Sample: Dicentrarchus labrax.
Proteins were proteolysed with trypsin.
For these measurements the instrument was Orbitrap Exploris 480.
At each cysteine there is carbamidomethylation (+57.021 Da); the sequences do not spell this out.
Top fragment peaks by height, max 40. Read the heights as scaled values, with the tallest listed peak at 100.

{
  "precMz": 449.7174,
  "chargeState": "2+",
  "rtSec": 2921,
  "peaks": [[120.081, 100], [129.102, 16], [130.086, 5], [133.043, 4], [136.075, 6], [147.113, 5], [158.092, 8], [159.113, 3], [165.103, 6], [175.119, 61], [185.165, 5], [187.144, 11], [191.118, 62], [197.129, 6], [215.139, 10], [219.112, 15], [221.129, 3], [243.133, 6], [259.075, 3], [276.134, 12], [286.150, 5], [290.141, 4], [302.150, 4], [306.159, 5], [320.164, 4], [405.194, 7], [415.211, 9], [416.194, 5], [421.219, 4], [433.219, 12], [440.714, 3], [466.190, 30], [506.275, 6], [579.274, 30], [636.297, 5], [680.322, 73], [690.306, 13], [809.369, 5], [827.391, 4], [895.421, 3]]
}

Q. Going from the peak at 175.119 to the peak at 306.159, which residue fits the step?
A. A residue mass of 131.040, that of methionine (M), matches the observed gap of 131.040.

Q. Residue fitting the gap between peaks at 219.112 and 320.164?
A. The observed gap, 101.052, agrees with the residue mass of threonine (T), 101.048.

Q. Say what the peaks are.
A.
ion	m/z
y1	175.119
y2	306.159
y3	466.190
y4	579.274
y4++	290.141
y5	680.322
y6	827.391
b2	219.112
b3	320.164
y1-NH3	158.092
y6-H2O++	405.194
b3-H2O	302.150
a2	191.118
precursor-H2O++	440.714
int TL-CO	187.144
int TL-H2O	197.129
int TL	215.139
Imm-F	120.081
Imm-C(cam)	133.043

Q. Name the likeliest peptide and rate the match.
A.
- AFTLCMR (prob. 0.99)

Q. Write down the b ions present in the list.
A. b2 and b3.